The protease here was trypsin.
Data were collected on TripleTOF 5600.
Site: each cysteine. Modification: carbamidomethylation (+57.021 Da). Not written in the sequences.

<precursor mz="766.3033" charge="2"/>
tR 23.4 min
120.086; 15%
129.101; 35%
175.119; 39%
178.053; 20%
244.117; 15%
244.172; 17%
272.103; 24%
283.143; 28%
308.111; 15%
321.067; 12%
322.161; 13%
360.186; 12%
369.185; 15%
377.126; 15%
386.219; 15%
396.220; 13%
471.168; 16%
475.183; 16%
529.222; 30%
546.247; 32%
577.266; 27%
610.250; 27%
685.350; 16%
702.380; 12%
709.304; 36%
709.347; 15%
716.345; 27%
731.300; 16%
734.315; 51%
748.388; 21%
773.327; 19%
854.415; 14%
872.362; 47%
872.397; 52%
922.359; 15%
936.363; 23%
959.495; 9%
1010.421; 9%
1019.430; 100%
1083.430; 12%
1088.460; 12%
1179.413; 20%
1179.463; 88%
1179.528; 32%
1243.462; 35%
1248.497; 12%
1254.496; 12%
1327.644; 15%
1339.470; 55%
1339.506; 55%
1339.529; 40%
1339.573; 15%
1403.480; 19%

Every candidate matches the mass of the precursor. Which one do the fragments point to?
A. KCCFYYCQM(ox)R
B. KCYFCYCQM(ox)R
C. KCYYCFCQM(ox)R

KCCFYYCQM(ox)R, option A. Matched b and y ion counts: 7 for A, 5 for B and 5 for C.

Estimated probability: 99%
Annotation: 175.12 -> y1; 272.10 -> b2-NH3; 610.25 -> y4; 709.30 -> y5-CH4SO; 872.36 -> y6-CH4SO; 922.36 -> b6; 936.36 -> y6; 1019.43 -> y7-CH4SO; 1083.43 -> y7; 1179.46 -> y8-CH4SO; 1243.46 -> y8; 1339.47 -> b9-H2O; 1403.48 -> y9